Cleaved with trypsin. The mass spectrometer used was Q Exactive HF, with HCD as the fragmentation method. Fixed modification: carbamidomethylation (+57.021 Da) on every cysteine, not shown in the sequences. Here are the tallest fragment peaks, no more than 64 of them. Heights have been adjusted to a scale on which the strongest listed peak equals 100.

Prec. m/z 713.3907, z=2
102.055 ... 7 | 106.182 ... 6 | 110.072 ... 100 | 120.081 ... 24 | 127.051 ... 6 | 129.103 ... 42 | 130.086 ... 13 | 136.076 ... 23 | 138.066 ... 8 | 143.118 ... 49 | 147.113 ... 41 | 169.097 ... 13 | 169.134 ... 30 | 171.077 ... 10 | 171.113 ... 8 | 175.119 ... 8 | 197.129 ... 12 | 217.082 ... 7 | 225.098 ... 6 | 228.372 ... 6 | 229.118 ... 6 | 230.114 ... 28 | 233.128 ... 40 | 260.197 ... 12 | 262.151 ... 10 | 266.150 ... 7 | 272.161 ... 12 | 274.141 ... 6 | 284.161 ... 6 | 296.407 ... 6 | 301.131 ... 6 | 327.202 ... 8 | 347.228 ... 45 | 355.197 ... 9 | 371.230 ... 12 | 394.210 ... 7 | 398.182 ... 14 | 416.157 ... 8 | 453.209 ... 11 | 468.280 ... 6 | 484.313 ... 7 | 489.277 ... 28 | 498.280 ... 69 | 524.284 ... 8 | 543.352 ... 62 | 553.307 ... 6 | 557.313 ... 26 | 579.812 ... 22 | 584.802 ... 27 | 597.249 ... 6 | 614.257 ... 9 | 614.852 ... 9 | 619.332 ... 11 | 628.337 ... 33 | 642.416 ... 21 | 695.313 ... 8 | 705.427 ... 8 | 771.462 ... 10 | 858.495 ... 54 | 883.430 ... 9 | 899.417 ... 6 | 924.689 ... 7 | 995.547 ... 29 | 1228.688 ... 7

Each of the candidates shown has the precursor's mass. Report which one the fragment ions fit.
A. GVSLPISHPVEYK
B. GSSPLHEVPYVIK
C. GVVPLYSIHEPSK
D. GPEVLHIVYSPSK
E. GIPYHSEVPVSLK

Select E (GIPYHSEVPVSLK). Count the b and y ions that match: 1 for A, 2 for B, 1 for C, 1 for D and 13 for E.

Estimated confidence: 99%
Identified fragments: 147.113 = y1 +K; 260.197 = y2 +L; 347.228 = y3 +S; 543.352 = y5 +PV; 642.416 = y6 +V; 771.462 = y7 +E; 858.495 = y8 +S; 995.547 = y9 +H; 498.280 = y9++; 579.812 = y10++ +Y; 628.337 = y11++ +P; 171.113 = b2 +GI; 883.430 = b8; 129.103 = y1-H2O; 130.086 = y1-NH3; 489.277 = y9-H2O++; 619.332 = y11-H2O++; 143.118 = a2; 169.134 = internal VP-CO; 197.129 = internal VP; 217.082 = internal SE; 225.098 = internal HS; 229.118 = internal EV; 266.150 = internal PVS-H2O; 284.161 = internal PVS; 301.131 = internal YH; 398.182 = internal PYH; 453.209 = internal HSEV; 614.257 = internal PYHSE; 102.055 = immonium E; 110.072 = immonium H; 136.076 = immonium Y